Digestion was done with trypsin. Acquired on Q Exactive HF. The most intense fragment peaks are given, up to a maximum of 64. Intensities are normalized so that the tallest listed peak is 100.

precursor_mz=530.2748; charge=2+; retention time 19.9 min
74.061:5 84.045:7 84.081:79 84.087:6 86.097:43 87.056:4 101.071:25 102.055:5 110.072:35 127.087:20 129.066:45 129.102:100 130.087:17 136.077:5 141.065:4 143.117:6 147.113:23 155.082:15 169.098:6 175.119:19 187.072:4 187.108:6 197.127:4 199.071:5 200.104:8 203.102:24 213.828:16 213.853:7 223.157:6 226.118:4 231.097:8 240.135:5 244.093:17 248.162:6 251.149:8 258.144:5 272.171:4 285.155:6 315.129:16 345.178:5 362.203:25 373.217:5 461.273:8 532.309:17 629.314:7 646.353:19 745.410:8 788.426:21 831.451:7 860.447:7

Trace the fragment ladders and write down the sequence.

The precursor ion at m/z 530.2748 carries charge 2+, so its neutral mass is 1058.535 Da.

Take water plus a proton (19.018) as the start and read the y series from the C-terminus:
y1 147.113: +128.095 = K
y2 248.162: +101.049 = T
y3 362.203: +114.041 = N
y4 461.273: +99.070 = V
y5 532.309: +71.036 = A
y6 646.353: +114.044 = N
y8 860.447: +214.094 = a gap that fits D + V (order open)
Subtracting the last y ion from MH+: 199.10 = a gap that fits A + Q (order open)

From a start of one proton (1.007), the b ions read from the N-terminal end:
b 129.066: +128.059 = a gap that fits Q, or A + G (order open)
b 200.104: +71.038 = A
b 315.129: +115.025 = D

Joining the ladders at b 315.129 and y 646.353: 99.07 = V

Sequence with mass gaps: [128.059]ADVNAVNTK.

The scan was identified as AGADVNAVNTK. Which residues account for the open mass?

- AG: calculated 128.059, observed 128.059
Total: 1058.536 Da calculated, 1058.535 Da from the precursor.

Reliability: 0.99
Ions assigned: y1-H2O = 129.102, imm. K-NH3 = 84.081, b2 = 129.066, y3 = 362.203, a2 = 101.071, y1 = 147.113, y6 = 646.353, y1-NH3 = 130.087, GAD internal = 244.093, y5 = 532.309, b4 = 315.129, y4 = 461.273, b3 = 200.104, y8 = 860.447, y2 = 248.162, VNA internal = 285.155, y3-NH3 = 345.178, y5-NH3²⁺ = 258.144, imm. T = 74.061, y7²⁺ = 373.217, imm. N = 87.056